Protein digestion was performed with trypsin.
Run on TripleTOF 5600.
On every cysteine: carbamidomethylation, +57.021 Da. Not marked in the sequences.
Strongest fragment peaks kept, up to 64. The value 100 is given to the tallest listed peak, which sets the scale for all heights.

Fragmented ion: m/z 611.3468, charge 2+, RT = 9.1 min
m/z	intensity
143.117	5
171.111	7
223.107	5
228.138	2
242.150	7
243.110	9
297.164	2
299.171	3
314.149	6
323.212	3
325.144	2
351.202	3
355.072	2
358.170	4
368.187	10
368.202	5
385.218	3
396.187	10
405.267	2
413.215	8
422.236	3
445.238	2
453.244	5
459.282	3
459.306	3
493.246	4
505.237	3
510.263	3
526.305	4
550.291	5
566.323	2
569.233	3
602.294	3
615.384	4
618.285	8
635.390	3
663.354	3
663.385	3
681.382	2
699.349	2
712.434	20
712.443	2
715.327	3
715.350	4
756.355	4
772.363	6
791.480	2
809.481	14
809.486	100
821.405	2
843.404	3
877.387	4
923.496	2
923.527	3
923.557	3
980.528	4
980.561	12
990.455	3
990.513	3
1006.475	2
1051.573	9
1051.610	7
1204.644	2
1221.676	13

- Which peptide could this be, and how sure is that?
  #1 AVAGNPPGVAQIK | very strong, 99%

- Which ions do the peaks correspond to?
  {"615.384": "y6", "712.434": "y7", "809.486": "y8", "923.527": "y9", "980.561": "y10", "1051.573": "y11", "526.305": "y11(2+)", "171.111": "b2", "242.150": "b3", "299.171": "b4", "413.215": "b5", "510.263": "b6", "396.187": "b5-NH3", "493.246": "b6-NH3", "143.117": "a2", "385.218": "a5", "243.110": "AGN internal", "351.202": "PPGV internal", "422.236": "PPGVA internal", "453.244": "PGVAQ internal"}

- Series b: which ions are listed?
  b2, b3, b4, b5 and b6.

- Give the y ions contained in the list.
  y6, y7, y8, y9, y10 and y11.